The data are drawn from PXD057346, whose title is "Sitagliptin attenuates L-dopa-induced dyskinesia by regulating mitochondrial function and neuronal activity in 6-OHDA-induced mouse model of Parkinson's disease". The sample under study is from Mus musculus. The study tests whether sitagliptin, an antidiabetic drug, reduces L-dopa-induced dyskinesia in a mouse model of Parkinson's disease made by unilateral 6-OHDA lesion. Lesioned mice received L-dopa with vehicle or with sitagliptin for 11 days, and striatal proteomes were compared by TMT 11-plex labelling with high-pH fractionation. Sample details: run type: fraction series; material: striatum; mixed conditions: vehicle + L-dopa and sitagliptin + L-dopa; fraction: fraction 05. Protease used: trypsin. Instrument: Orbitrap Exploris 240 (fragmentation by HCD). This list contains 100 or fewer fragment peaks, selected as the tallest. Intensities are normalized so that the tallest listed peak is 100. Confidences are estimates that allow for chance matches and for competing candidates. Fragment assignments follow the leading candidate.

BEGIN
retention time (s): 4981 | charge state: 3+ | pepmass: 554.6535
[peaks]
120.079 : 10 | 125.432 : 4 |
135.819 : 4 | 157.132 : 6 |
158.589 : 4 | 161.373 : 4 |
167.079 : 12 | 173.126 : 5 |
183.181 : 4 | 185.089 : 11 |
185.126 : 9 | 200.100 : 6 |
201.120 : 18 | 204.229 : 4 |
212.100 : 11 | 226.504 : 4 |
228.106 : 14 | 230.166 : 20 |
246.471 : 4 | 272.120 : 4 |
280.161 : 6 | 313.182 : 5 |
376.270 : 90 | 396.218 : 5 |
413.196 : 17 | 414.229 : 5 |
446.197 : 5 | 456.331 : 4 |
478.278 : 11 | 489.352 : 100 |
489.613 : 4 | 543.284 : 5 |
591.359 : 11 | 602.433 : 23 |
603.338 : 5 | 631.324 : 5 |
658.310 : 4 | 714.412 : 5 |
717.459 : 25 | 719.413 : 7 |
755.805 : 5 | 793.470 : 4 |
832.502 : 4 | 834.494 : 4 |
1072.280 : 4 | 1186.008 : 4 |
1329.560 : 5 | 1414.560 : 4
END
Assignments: immonium F 120.08, a2+ 157.13, int(SP-H2O) 167.08, int(SI-CO) 173.13, int(SP) 185.09, b2+ 185.13, int(AQ) 200.10, int(SI) 201.12, cleaved tag 230.17, int(SPS) 272.12, b3+ 313.18, y1+ 376.27, b4-H2O+ 396.22, int(PSID) 413.20, b4+ 414.23, y2+ 489.35, b5-H2O+ 543.28, y3+ 602.43, y4+ 717.46
Peptide matches: {"LAQTFSPSIDILK(tmt)": 0.99}
Chemical formula: C74[13C]4H129N16[15N]O22 | Theoretical neutral mass: 1660.9603 Da | Share of listed intensity explained: 70% | Backbone bonds with an ion: 7 of 12 | Protein's organism: Mus musculus | Order not fixed by the main ion series: L1-A2, F5-I9